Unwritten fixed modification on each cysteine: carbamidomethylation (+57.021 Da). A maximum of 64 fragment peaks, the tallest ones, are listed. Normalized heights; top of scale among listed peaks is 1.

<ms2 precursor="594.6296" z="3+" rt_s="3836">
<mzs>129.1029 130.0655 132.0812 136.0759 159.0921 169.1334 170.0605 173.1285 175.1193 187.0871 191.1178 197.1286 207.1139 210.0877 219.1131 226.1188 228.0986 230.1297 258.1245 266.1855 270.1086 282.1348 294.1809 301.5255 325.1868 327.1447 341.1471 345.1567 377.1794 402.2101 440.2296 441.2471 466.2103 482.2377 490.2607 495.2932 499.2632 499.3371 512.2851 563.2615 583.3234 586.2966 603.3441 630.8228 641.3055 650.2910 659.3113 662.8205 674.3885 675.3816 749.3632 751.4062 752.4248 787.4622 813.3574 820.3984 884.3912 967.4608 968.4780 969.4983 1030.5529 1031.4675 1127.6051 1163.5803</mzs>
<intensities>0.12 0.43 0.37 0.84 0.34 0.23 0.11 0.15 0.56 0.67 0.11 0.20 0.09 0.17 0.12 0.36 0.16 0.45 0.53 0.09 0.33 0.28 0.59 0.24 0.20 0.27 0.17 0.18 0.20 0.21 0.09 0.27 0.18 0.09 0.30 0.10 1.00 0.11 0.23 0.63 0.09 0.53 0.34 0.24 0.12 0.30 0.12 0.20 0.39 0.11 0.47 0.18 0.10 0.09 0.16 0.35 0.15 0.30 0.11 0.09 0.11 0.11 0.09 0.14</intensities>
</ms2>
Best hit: AWSLPPVFAYSPGAM[Dioxidation]R, probable
Formula: C83H120N20O22S | Theoretical neutral mass: 1780.8607 Da | Error: +3.5 ppm | Order taken from the database: A1-W2, P5-V7, G13-M15
Assigned peaks: imm(Y) (136.0759); imm(W) (159.0921); y1 (175.1193); int. PGA (226.1188); a2 (230.1297); b2 (258.1245); y5(2+) (282.1348); int. PPV (294.1809); b3-H2O (327.1447); b3 (345.1567); b4-H2O (440.2296); int. PPVF (441.2471); y4 (466.2103); int. PPVFA (512.2851); y5 (563.2615); y6 (650.2910); y12(2+) (662.8205); b7 (751.4062); y7 (813.3574); y8 (884.3912); y9 (1031.4675)

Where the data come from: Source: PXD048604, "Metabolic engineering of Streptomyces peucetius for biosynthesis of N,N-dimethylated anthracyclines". The biological source of the sample is Streptomyces peucetius subsp. caesius. Digestion: trypsin. Setup: Q Exactive HF, HCD.